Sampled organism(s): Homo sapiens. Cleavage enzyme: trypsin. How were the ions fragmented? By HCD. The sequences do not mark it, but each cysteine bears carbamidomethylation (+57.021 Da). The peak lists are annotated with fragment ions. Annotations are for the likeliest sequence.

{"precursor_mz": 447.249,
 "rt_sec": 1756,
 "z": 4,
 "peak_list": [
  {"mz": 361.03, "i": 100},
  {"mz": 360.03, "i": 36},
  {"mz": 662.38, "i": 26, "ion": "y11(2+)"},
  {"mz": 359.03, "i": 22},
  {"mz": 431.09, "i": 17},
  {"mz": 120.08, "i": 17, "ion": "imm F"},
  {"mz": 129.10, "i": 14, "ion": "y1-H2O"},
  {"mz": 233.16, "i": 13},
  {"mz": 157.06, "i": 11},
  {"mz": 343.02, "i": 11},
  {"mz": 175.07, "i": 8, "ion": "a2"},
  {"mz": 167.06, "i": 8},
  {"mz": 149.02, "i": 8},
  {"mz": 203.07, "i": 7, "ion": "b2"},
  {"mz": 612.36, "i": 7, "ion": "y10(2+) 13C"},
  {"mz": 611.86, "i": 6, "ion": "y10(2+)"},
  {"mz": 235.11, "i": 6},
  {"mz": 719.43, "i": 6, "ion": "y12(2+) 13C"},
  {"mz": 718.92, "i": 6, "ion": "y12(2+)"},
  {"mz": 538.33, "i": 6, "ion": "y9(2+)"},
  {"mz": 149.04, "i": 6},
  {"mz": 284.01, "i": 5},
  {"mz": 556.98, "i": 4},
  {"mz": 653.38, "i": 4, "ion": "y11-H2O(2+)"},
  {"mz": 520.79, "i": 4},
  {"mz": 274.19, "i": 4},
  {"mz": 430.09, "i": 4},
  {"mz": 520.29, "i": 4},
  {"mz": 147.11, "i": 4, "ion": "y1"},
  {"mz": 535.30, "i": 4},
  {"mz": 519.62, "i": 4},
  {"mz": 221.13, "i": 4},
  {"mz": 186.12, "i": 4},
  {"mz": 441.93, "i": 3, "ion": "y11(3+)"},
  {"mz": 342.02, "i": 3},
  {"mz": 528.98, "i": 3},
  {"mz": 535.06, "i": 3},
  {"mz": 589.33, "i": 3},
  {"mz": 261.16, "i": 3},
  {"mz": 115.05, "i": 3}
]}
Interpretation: SDFITFGKKEETKKK [0.90]
Mods: none | Calculated mass: 1784.9672 Da | Bonds covered: 6 of 14 | Observed mass: 1784.967 Da | Stretches of unproven order: S1-D2, G7-K14